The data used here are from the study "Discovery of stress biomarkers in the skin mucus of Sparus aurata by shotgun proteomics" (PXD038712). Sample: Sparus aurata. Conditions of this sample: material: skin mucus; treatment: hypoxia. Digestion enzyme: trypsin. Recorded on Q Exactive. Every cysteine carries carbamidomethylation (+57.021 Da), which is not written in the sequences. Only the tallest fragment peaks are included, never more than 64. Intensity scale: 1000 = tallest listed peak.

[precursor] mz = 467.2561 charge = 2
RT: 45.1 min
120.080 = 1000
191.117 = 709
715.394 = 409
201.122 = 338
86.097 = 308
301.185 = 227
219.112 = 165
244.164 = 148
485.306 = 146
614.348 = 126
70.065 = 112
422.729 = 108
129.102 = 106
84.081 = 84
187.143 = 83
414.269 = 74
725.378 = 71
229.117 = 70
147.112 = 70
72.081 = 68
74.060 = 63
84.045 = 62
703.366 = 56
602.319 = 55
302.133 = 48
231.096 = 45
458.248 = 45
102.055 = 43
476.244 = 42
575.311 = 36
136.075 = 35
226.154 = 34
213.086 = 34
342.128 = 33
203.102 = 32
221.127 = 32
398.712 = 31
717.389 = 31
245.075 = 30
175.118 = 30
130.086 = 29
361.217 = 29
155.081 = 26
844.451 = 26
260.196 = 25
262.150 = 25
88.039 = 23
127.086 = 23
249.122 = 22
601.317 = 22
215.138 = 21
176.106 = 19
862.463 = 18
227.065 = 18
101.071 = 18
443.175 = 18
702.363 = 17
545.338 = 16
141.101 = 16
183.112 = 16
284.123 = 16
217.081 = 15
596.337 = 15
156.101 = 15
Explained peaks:
147.112: y1
244.164: y2
301.185: y3
414.269: y4
485.306: y5
614.348: y6
715.394: y7
862.463: y8
219.112: b2
129.102: y1-H2O
130.086: y1-NH3
226.154: y2-H2O
596.337: y6-H2O
844.451: y8-H2O
422.729: y8-H2O(2+)
191.117: a2
458.248: precursor-H2O(2+)
127.086: internal GP-CO
155.081: internal GP
203.102: internal TE-CO
213.086: internal TE-H2O
221.127: internal FT-CO
231.096: internal TE
249.122: internal FT
284.123: internal TEA-H2O
302.133: internal TEA
70.065: imm P
74.060: imm T
84.045: imm E-H2O
84.081: imm K-NH3
86.097: imm L/I
102.055: imm E
120.080: imm F
Peptide matches:
- AFTEALGPK (99%)
Elemental formula: C43H68N10O13
Precursor mass error: +1.0 ppm
Intensity explained: 77%
Bonds covered: 8 of 8
From protein: Scinderin like b (scinlb, A0A671XT38)
Residues: 266-274
Taxon: Sparus aurata
Order taken from the database: none